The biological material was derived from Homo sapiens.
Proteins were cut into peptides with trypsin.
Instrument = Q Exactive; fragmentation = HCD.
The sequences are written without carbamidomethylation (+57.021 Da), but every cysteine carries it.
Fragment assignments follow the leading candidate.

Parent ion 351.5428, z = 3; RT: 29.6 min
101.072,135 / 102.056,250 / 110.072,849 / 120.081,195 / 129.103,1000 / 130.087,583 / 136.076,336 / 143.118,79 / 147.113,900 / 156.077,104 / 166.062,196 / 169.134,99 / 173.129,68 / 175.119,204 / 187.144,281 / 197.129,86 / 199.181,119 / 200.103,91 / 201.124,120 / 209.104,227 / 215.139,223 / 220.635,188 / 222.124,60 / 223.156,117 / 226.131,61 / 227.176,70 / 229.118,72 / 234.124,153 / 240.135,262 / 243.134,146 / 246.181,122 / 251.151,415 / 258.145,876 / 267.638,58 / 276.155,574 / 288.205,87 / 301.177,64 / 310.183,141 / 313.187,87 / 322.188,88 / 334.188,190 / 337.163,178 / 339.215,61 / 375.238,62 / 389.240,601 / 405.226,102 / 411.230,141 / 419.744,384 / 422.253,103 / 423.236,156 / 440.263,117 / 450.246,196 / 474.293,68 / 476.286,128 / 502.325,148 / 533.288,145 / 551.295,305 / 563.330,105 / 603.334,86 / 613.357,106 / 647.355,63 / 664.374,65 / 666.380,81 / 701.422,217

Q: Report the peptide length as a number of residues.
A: It has 9 residues.

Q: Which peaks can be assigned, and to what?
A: 147.11 y1+ +K; 276.16 y2+ +E; 389.24 y3+ +I; 502.33 y4+ +I; 701.42 y6+ +AQ; 419.74 y7++ +H; 476.29 y8++ +L; 215.14 b2+ +TL; 423.24 b4+ +HA; 551.30 b5+ +Q; 664.37 b6+ +I; 129.10 y1-H2O+; 130.09 y1-NH3+; 258.15 y2-H2O+; 613.36 y5-NH3+; 411.23 y7-NH3++; 197.13 b2-H2O+; 334.19 b3-H2O+; 405.23 b4-H2O+; 533.29 b5-H2O+; 267.64 b5-NH3++; 647.36 b6-NH3+; 187.14 a2+; 199.18 II-CO internal; 200.10 AQ internal; 209.10 HA internal; 223.16 LH-CO internal; 227.18 II internal; 243.13 IE internal; 251.15 LH internal; 313.19 AQI internal; 322.19 LHA internal; 337.16 HAQ internal; 450.25 LHAQ internal; 101.07 imm Q; 102.06 imm E; 110.07 imm H

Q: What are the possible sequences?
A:
1. TLHAQIIEK, near certain

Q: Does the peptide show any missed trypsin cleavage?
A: Missed sites: 0.

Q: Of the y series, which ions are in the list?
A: y1, y2, y3, y4, y6, y7 and y8.

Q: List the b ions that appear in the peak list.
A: b2, b4, b5 and b6.

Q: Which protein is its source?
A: Angiomotin (AMOT, Q4VCS5), residues 750 to 758.